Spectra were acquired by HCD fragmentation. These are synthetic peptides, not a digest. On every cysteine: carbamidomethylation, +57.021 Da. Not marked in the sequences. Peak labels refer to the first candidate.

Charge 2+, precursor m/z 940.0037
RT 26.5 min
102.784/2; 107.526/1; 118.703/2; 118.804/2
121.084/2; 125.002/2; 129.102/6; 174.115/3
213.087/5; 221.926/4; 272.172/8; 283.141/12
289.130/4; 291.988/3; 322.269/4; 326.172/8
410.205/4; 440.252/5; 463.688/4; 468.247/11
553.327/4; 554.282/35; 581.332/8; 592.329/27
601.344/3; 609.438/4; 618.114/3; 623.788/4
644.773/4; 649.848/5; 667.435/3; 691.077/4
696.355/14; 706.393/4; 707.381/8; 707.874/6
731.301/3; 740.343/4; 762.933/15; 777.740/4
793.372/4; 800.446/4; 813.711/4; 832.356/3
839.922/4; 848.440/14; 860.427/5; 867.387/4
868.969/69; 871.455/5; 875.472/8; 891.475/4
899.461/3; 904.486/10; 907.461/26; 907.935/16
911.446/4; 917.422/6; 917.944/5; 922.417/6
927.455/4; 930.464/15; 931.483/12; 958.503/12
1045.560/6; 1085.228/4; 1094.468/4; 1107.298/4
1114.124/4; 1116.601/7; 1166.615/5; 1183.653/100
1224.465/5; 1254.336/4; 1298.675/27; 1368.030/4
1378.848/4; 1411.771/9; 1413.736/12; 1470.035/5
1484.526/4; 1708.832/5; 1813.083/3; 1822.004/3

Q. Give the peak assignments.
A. [(213.087, "internal PD"), (272.172, "y2"), (326.172, "internal PDL"), (440.252, "a5"), (468.247, "b5"), (554.282, "internal PDLLD"), (581.332, "b6"), (592.329, "y11++"), (601.344, "y5"), (649.848, "y12++"), (696.355, "b7"), (706.393, "y13++"), (762.933, "y14++"), (800.446, "y7"), (868.969, "y16++"), (904.486, "y17++"), (931.483, "p-NH3++"), (958.503, "y9"), (1166.615, "y11-NH3"), (1183.653, "y11"), (1298.675, "y12"), (1411.771, "y13")]

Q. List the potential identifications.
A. AAPDLLDPKSAAQNSKPR - 0.99

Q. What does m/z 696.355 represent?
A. The signal at m/z 696.355 corresponds to b7, namely the first 7 residues (AAPDLLD), charge 1+.

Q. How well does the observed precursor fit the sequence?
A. Calculation gives m/z 940.0052, hence an error of -1.6 ppm.

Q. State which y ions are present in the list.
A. y2, y5, y7, y9, y11, y12, y13, y14, y16 and y17.

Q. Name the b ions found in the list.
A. b5, b6 and b7.